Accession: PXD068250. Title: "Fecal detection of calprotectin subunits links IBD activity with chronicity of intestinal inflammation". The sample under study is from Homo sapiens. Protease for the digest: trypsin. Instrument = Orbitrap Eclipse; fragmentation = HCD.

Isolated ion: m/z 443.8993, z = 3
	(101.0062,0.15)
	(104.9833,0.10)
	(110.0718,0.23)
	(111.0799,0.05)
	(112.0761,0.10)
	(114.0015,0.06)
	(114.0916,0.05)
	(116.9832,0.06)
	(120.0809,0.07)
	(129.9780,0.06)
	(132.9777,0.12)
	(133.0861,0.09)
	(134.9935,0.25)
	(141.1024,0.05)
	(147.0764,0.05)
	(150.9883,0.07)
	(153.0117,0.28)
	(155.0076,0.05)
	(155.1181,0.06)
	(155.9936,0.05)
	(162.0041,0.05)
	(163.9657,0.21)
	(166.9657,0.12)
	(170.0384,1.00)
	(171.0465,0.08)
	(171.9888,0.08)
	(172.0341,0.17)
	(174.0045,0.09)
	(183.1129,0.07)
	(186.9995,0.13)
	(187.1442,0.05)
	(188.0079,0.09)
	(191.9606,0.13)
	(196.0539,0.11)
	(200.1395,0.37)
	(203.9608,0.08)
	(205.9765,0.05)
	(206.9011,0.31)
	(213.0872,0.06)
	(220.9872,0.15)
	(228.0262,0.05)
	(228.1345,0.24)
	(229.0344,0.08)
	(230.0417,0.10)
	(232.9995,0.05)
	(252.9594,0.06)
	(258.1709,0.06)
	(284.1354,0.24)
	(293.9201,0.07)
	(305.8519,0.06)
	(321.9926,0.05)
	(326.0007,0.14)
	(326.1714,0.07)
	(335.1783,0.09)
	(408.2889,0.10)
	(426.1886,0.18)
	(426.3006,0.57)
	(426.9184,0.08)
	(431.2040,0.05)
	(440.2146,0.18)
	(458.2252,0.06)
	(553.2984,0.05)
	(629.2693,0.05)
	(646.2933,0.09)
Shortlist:
#1 NIETIINTFHQ: 0.99
Mods: none
Chemical formula: C59H92N16O19
Bond coverage: 6 of 10
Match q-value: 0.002
Observed mass: 1328.676 Da
Order not fixed by the main ion series: N1-I2, E3-T4, N7-T8
Fragment ions: 110.0718 [immonium H]; 120.0809 [immonium F]; 147.0764 [y1]; 200.1395 [a2]; 228.1345 [b2]; 284.1354 [y2]; 431.2040 [y3]; 440.2146 [b4-18]; 458.2252 [b4]; 553.2984 [b5-18]; 629.2693 [y5-17]; 646.2933 [y5]